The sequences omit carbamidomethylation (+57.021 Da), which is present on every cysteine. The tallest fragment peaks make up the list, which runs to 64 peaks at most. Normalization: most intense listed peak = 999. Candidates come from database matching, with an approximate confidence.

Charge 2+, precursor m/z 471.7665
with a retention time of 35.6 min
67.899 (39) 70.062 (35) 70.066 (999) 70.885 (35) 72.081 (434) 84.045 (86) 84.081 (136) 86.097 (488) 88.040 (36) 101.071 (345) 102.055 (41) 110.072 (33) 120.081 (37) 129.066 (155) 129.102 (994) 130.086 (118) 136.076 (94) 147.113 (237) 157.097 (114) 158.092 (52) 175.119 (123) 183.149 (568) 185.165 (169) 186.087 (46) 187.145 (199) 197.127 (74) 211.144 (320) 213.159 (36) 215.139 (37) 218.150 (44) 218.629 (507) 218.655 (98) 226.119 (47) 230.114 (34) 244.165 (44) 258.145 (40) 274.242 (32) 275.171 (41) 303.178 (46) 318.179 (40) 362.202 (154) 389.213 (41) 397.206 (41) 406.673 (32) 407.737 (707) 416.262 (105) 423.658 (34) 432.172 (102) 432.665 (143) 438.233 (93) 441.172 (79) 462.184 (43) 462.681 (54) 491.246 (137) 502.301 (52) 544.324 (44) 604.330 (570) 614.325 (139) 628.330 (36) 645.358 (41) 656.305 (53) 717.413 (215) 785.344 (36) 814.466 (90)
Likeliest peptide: GAPLLESQK (99%)
Mods: none; Chemical formula: C41H71N11O14; Calculated mass: 941.5182 Da; Matched intensity: 64%; Source protein: Titin (sls, Q9I7U4); Position in protein: 124-132; Stretches of unproven order: G1-A2
Marked peaks:
Imm-P	70.066
Imm-E-H2O	84.045
Imm-K-NH3	84.081
Imm-L/I	86.097
a2	101.071
Imm-E	102.055
b2	129.066
y1-H2O	129.102
y1-NH3	130.086
y1	147.113
internal PL-CO	183.149
internal PL	211.144
b3	226.119
y2-NH3	258.145
y2	275.171
y3	362.202
y7^2+	407.737
y4	491.246
y5	604.330
y6	717.413
y7	814.466

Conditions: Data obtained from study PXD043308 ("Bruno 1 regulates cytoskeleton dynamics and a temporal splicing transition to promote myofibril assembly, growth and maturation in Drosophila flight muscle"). In terms of species, the sample is from Drosophila melanogaster. Sample conditions: material: flight muscle. Proteolytic enzyme: trypsin. Setup: Q Exactive HF, HCD.